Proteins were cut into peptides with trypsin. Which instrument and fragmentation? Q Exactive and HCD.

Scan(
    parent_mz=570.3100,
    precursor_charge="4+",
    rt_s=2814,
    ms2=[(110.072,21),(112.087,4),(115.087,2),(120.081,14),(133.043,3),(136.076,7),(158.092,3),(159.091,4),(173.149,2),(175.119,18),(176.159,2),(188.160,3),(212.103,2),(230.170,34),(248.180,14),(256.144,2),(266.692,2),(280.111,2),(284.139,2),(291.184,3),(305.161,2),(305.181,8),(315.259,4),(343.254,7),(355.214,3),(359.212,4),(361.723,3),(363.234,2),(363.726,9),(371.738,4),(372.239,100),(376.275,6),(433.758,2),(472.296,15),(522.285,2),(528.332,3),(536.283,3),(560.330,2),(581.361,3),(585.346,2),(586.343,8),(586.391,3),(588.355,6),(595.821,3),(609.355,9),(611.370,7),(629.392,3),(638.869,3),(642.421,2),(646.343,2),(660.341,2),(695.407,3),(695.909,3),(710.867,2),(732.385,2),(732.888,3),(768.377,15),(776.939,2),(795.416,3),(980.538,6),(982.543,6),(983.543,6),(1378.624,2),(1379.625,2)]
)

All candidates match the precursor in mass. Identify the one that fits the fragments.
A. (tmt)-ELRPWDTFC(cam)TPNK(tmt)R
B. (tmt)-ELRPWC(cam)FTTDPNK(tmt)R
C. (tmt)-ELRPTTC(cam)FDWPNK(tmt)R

B - (tmt)-ELRPWC(cam)FTTDPNK(tmt)R. Matched ions (b and y): 7 for A, 9 for B and 7 for C.

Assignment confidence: 99%
Fragment ions:
372.24 y4(2+)
230.17 tag ion
175.12 y1
472.30 b2
768.38 b10(2+)
120.08 imm(F)
363.73 y4-17(2+)
611.37 b3-17
359.21 b1
112.09 imm(R-17)
159.09 imm(W)
158.09 y1-17
629.39 y3-17
536.28 b6(2+)
133.04 imm(C(cam))
595.82 y8-17(2+)
284.14 int(PW)
256.14 int(PW-28)
266.69 y2(2+)
660.34 b8(2+)
710.87 b9(2+)
522.29 y7-17(2+)
212.10 int(PN)